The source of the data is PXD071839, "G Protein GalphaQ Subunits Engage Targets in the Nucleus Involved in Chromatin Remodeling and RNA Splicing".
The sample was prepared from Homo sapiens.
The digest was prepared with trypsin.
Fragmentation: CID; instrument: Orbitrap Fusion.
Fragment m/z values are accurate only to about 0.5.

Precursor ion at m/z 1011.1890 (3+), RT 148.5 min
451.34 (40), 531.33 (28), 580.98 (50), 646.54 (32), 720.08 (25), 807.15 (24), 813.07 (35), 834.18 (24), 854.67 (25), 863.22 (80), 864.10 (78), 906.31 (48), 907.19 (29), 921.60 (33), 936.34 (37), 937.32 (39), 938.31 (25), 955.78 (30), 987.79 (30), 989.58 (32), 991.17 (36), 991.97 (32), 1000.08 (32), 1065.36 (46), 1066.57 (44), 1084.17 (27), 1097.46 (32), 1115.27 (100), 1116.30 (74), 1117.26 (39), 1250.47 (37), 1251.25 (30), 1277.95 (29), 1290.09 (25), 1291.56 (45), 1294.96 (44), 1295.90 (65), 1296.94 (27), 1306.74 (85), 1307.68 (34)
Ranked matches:
#1 [+304.2071]-FIDHLMVMFGETPSWDLEQK[+304.2071] (prob. 0.90)
Molecular formula: C127[13C]14H213N27[15N]4O38S2; Calculated mass: 3030.5480 Da; Matched intensity: 33%; Bonds covered: 8 of 19; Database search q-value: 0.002; From protein: Tetratricopeptide repeat protein 4 (TTC4, O95801); Protein positions: 300-319; Taxon: Homo sapiens; Residues whose order the peaks leave open: F1-M6, G10-E11, P13-S14, W15-Q19
Interpreted peaks: 451.34 = y1 | 1306.74 = y8 | 531.33 = b6++ | 580.98 = b7++ | 646.54 = b8++ | 720.08 = b9++ | 813.07 = b11++ | 863.22 = b12++ | 955.78 = b14++ | 854.67 = b12-H2O++ | 936.34 = y5 or y13++ | 1291.56 = b8 or b19++ | 1307.68 = y8 M+1